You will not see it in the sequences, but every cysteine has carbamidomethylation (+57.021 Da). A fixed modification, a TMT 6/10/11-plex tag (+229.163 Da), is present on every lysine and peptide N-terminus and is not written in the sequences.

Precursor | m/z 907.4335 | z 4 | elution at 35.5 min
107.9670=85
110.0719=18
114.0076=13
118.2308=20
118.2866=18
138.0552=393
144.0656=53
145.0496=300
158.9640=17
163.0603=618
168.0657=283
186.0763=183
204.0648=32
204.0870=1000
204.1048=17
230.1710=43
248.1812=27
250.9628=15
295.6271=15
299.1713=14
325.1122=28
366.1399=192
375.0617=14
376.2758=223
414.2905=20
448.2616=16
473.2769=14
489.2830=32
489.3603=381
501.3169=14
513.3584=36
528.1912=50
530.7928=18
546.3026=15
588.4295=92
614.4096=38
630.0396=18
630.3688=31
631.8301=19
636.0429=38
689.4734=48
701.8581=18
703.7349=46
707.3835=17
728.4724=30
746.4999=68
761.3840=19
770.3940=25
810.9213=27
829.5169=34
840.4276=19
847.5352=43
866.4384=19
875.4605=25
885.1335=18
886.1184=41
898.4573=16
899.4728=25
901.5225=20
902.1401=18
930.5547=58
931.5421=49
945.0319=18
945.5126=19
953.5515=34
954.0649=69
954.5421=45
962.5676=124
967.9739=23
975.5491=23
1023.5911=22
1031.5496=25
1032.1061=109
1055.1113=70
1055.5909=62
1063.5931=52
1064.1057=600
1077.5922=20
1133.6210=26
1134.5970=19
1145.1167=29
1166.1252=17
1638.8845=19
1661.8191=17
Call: LAVTN(HexNAc2Hex8)TTM(ox)TGTVLK
ID confidence: strong
Elemental formula: C142[13C]8H258N20[15N]2O76S
Theoretical neutral mass: 3625.6930 Da
Explained intensity: 61%
Bond coverage: 10 of 13
Order taken from the database: L1-A2, N5-T7
Annotation: 138.0552 (HexNAc fragment), 144.0656 (HexNAc fragment), 168.0657 (HexNAc-2H2O), 186.0763 (HexNAc-H2O), 204.0870 (HexNAc), 230.1710 (tag ion), 366.1399 (HexHexNAc), 376.2758 (y1), 414.2905 (b2), 489.2830 (y7-NH3++), 489.3603 (y2), 513.3584 (b3), 528.1912 (Hex2HexNAc), 588.4295 (y3), 614.4096 (b4), 689.4734 (y4), 728.4724 (y5-H2O), 746.4999 (y5), 847.5352 (y6), 930.5547 (b7), 962.5676 (Y0++), 1064.1057 (Y1++), 1077.5922 (b8)

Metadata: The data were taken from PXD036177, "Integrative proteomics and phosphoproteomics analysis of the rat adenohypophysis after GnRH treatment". Species of origin: Rattus norvegicus. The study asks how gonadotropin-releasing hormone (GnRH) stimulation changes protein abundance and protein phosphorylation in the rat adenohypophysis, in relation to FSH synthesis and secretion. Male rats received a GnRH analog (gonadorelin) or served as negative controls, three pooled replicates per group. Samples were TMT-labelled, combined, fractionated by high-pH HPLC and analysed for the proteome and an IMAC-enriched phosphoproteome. Experimental condition: material: adenohypophysis; multiplexed conditions: negative control and GnRH (gonadorelin) treated. Cleaved with trypsin. The instrument in this experiment was Q Exactive HF; ions were fragmented by HCD.